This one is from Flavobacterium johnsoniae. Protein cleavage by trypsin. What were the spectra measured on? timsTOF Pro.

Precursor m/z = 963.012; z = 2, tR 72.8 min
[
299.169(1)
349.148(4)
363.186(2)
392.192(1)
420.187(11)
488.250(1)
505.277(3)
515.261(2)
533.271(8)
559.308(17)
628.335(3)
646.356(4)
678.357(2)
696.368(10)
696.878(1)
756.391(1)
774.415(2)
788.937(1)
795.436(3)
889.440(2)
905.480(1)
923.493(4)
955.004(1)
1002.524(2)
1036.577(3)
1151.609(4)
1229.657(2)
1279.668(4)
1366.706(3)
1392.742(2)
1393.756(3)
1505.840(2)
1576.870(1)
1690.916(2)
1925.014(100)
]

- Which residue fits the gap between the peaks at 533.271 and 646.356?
  The gap is 113.085, which matches leucine or isoleucine (L/I), residue mass 113.084.

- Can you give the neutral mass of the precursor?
  1924.009 Da, calculated as (m/z − 1.00728) × 2.

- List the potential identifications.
  1. SFNAILQDIQVHPVTDK, confident

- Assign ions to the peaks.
  363.186: y3
559.308: y5
696.368: y6
795.436: y7
923.493: y8
1036.577: y9
1151.609: y10
1279.668: y11
1392.742: y12
696.878: y12++
1505.840: y13
1576.870: y14
788.937: y14++
1690.916: y15
349.148: b3
420.187: b4
533.271: b5
646.356: b6
774.415: b7
889.440: b8
1002.524: b9
1229.657: b11
1366.706: b12
678.357: y6-H2O
905.480: y8-H2O
515.261: b5-H2O
392.192: a4
505.277: a5
1925.014: precursor
299.169: int. NAI
1393.756: y12 iso1

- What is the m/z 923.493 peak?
  The identity of the m/z 923.493 peak is y8: the last 8 residues (QVHPVTDK), charge 1+.

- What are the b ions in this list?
  b3, b4, b5, b6, b7, b8, b9, b11 and b12.